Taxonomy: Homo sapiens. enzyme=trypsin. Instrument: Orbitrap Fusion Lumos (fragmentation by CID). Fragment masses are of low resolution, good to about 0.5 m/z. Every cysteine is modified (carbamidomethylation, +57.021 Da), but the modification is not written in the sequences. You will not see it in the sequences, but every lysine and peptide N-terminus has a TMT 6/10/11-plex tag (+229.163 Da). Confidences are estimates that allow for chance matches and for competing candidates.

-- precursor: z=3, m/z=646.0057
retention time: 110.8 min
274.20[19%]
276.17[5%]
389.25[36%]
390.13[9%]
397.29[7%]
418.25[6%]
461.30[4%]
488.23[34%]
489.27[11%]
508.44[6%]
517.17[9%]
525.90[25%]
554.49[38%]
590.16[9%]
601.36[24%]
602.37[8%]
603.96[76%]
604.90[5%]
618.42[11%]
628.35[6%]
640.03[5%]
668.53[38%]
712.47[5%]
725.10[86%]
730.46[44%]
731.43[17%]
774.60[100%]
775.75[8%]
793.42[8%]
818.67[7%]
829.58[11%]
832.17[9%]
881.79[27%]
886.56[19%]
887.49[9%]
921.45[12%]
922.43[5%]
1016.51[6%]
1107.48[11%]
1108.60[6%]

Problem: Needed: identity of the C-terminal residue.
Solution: R, arginine.

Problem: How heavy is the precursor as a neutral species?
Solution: (m/z − 1.00728) × 3 = 1934.995 Da.

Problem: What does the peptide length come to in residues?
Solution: A total of 15 residues.

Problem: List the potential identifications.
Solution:
* GMVEFQEGVELVDVR - 99%

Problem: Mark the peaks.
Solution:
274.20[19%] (y2+)
276.17[5%] (?)
389.25[36%] (y3+)
390.13[9%] (y3+ M+1)
397.29[7%] (b5++)
418.25[6%] (b2+)
461.30[4%] (b6++)
488.23[34%] (y4+)
489.27[11%] (?)
508.44[6%] (y9++)
517.17[9%] (?)
525.90[25%] (b7++)
554.49[38%] (b8++)
590.16[9%] (?)
601.36[24%] (y5+)
602.37[8%] (y5+ M+1)
603.96[76%] (b9++)
604.90[5%] (?)
618.42[11%] (a4+)
628.35[6%] (b4-H2O+)
640.03[5%] (p-H2O+++)
668.53[38%] (b10++)
712.47[5%] (y6-H2O+)
725.10[86%] (b11++)
730.46[44%] (y6+)
731.43[17%] (y6+ M+1)
774.60[100%] (b12++)
775.75[8%] (?)
793.42[8%] (b5+)
818.67[7%] (?)
829.58[11%] (y7+)
832.17[9%] (b13++)
881.79[27%] (b14++)
886.56[19%] (y8+)
887.49[9%] (y8+ M+1)
921.45[12%] (b6+)
922.43[5%] (b6+ M+1)
1016.51[6%] (?)
1107.48[11%] (b8+)
1108.60[6%] (b8+ M+1)

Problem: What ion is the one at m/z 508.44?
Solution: m/z 508.44 represents y9++, namely the last 9 residues (EGVELVDVR), charge 2+.

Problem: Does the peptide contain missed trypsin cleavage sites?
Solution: None present.

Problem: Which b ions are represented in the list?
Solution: b2, b5, b6, b7, b8, b9, b10, b11, b12, b13 and b14.